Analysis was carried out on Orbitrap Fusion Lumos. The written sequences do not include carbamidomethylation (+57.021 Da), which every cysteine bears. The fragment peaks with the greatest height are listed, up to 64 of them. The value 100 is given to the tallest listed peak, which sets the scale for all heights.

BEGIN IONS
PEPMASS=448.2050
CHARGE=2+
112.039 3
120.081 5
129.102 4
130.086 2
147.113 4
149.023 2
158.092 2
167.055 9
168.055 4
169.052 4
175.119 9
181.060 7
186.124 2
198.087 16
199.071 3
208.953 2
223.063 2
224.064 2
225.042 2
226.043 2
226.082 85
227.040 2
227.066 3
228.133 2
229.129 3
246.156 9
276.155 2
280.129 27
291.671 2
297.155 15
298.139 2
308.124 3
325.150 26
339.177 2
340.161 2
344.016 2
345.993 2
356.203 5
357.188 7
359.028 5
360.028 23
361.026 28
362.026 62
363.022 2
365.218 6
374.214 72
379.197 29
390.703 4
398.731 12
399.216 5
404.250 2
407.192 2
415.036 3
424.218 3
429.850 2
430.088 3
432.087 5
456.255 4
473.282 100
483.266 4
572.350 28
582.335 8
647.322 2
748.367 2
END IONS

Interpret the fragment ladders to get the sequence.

From precursor m/z 448.2050 and charge 2+, the neutral mass comes to 894.395 Da.

y ions in order from the C-terminus, measured from water plus a proton (19.018):
y1 175.119: +156.101 = R
y2 246.156: +71.037 = A
y3 374.214: +128.058 = Q
y4 473.282: +99.068 = V
y5 572.350: +99.068 = V
Step from the last y ion to MH+: 323.05 = residues not identified by this step

From these steps alone: (323.05 Da)VVQAR.

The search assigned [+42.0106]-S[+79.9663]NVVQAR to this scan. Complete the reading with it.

323.05 = [+42.0106]-S[+79.9663]N (calculated 323.052)
Whole peptide: calculated 894.396 Da, measured 894.395.

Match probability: 0.99
Interpreted peaks: 175.12 (y1), 246.16 (y2), 374.21 (y3), 473.28 (y4), 572.35 (y5), 158.09 (y1-NH3), 229.13 (y2-NH3), 356.20 (y3-H2O), 357.19 (y3-NH3), 456.26 (y4-NH3), 226.08 (b2-H3PO4), 325.15 (b3-H3PO4), 424.22 (b4-H3PO4), 399.22 (parent-H3PO4^2), 228.13 (internal VQ)